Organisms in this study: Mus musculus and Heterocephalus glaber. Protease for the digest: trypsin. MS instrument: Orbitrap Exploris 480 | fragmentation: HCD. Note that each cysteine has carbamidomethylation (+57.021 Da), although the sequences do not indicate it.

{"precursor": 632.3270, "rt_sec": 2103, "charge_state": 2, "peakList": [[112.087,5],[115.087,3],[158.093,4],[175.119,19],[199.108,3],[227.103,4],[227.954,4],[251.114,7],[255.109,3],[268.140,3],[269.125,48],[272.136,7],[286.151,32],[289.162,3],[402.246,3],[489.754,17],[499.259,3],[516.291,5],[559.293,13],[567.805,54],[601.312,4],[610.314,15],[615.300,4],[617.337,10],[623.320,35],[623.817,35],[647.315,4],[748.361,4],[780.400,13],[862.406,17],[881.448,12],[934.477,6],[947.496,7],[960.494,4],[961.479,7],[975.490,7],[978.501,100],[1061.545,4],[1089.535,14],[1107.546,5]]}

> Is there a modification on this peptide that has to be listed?
None to report.

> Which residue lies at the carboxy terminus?
Arginine (R)

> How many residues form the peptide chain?
Number of residues: 10.

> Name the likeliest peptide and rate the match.
ERPTYTNLNR
P(correct): 0.99
Lower-ranked matches: nothing close

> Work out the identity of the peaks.
- y1 +R, 175.12
- y2 +N, 289.16
- y3 +L, 402.25
- y4 +N, 516.29
- y5 +T, 617.34
- y6 +Y, 780.40
- y7 +T, 881.45
- y8 +P, 978.50
- y8^2+, 489.75
- y9^2+ +R, 567.81
- b2 +ER, 286.15
- b5 +PTY, 647.32
- b6 +T, 748.36
- b7 +N, 862.41
- b8 +L, 975.49
- b9 +N, 1089.54
- y1-NH3, 158.09
- y2-NH3, 272.14
- y4-NH3, 499.26
- y8-H2O, 960.49
- y8-NH3, 961.48
- y9-NH3^2+, 559.29
- b2-H2O, 268.14
- b2-NH3, 269.13
- a8, 947.50
- a9, 1061.55
- precursor-H2O^2+, 623.32
- precursor-NH3^2+, 623.82
- internal PT, 199.11
- Imm-R-NH3, 112.09

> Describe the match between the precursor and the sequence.
The error is +2.1 ppm relative to the theoretical m/z of 632.3257.